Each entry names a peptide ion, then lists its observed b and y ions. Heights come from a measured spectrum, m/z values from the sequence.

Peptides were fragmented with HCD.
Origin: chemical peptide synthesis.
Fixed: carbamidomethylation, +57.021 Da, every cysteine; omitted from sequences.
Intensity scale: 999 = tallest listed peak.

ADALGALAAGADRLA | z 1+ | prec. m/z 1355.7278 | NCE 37
187.071 136 b2+
258.108 279 b3+
359.240 892 y3+
428.214 253 b5+
499.251 414 b6+
602.326 99 y6+
612.335 138 b7+
683.372 114 b8+
1098.627 148 y12+
1169.664 999 y13+
1284.691 327 y14+

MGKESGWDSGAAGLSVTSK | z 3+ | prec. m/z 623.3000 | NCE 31
147.113 181 y1+
189.069 36 b2+
234.145 142 y2+
261.150 36 y5++
335.193 292 y3+
381.721 53 y8++
388.673 44 b7++
434.261 121 y4+
446.187 123 b8++
489.703 54 b9++
518.214 72 b10++
521.293 547 y5+
533.239 32 b5+
553.732 60 b11++
590.260 67 b6+
634.377 181 y6+
691.398 999 y7+
762.436 783 y8+
776.340 110 b7+
833.473 136 y9+
840.415 35 y17++
868.926 89 y18++
890.494 273 y10+
977.526 145 y11+
1035.420 72 b10+
1092.553 77 y12+
1106.457 56 b11+

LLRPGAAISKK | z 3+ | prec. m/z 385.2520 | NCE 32
147.113 331 y1+
181.624 11 y3++
192.142 23 b3++
227.175 35 b2+
238.166 42 y4++
269.179 30 b5++
273.684 32 y5++
275.208 168 y2+
304.698 63 b6++
309.203 5 y6++
340.216 37 b7++
362.240 517 y3+
383.277 122 b3+
386.240 46 y8++
464.290 319 y9++
475.324 224 y4+
480.329 4 b4+
504.322 6 b10++
520.832 999 y10++
537.351 227 b5+
546.361 131 y5+
608.388 392 b6+
617.398 19 y6+
674.420 37 y7+
679.425 523 b7+
771.472 132 y8+
792.509 16 b8+
879.541 8 b9+

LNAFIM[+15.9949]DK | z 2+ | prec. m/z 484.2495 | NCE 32
147.113 84 y1+
228.134 861 b2+
262.140 256 y2+
299.171 242 b3+
335.167 36 y5++
409.175 686 y3+
446.240 43 b4+
522.259 999 y4+
669.328 618 y5+
740.365 884 y6+
854.408 519 y7+

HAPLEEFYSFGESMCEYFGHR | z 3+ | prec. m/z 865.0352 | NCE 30
175.119 231 y1+
209.103 999 b2+
312.178 48 y2+
369.199 302 y3+
412.701 50 b7++
419.240 50 b4+
484.706 122 y7++
516.268 232 y4+
537.748 43 b9++
548.283 61 b5+
593.742 36 y9++
658.263 34 y10++
677.325 355 b6+
679.331 285 y5+
686.774 30 y11++
760.308 40 y12++
808.374 221 y6+
824.394 368 b7+
968.404 495 y7+
987.457 194 b8+
1074.489 189 b9+
1099.445 218 y8+
1186.477 317 y9+
1193.001 248 y19++
1278.579 40 b11+
1315.519 61 y10+
1372.541 414 y11+
1519.609 130 y12+
1606.641 129 y13+

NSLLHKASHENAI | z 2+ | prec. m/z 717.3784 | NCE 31
202.082 339 b2+
203.139 47 y2+
315.166 908 b3+
428.250 79 b4+
446.225 52 y4+
494.770 90 b9++
503.757 187 y9++
559.291 304 b10++
560.299 71 y10++
565.309 258 b5+
616.313 709 b11++
651.831 999 b12++
670.315 79 y6+
693.404 95 b6+
741.353 231 y7+
851.473 93 b8+
869.448 387 y8+
988.532 203 b9+
1006.506 606 y9+
1117.575 86 b10+
1119.591 226 y10+

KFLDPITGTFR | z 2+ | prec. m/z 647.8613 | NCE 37
175.119 89 y1+
276.171 59 b2+
322.187 23 y2+
389.255 60 b3+
396.224 18 y7++
423.235 10 y3+
480.257 42 y4+
504.282 82 b4+
581.304 82 y5+
601.334 2 b5+
694.388 36 y6+
714.419 3 b6+
791.441 999 y7+
906.468 95 y8+
1019.552 101 y9+
1166.620 74 y10+

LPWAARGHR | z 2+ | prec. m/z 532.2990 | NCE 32
175.119 999 y1+
211.144 116 b2+
369.199 81 y3+
397.223 69 b3+
427.231 83 y7++
475.757 913 y8++
596.338 35 y5+
667.375 68 y6+
752.420 63 b7+
853.454 98 y7+
889.479 724 b8+
950.507 119 y8+

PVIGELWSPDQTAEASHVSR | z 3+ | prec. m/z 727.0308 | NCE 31
175.119 200 y1+
197.128 559 b2+
262.151 106 y2+
310.213 160 b3+
361.219 62 y3+
367.234 83 b4+
393.199 44 y7++
496.277 999 b5+
498.278 99 y4+
585.310 171 y5+
600.784 45 y11++
609.361 216 b6+
649.310 516 y12++
656.347 263 y6+
692.826 388 y13++
785.390 271 y7+
785.866 137 y14++
795.440 954 b7+
842.408 76 y15++
856.427 335 y8+
882.472 192 b8+
935.440 181 y17++
957.475 272 y9+
991.982 117 y18++
1085.533 108 y10+
1200.560 92 y11+
1297.613 222 y12+
1384.645 128 y13+

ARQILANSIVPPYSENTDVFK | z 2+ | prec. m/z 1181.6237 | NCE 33
147.113 42 y1+
294.181 154 y2+
393.250 90 y3+
582.372 54 b5+
723.367 51 y6+
767.452 34 b7+
854.484 48 b8+
967.568 239 b9+
1066.637 999 b10+
1102.505 39 y9+
1163.690 41 b11+
1199.558 68 y10+
1296.611 614 y11+
1423.806 53 b13+
1639.880 63 b15+
1753.923 41 b16+
1969.998 66 b18+

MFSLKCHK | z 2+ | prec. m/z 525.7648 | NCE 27
147.113 193 y1+
279.116 359 b2+
284.172 77 y2+
286.652 8 y4++
343.194 14 y5++
366.148 175 b3+
386.710 483 y6++
444.202 206 y3+
452.712 79 b7++
460.245 500 y7++
479.232 21 b4+
572.297 248 y4+
607.327 25 b5+
685.381 171 y5+
767.358 57 b6+
772.413 999 y6+
904.417 182 b7+
919.482 253 y7+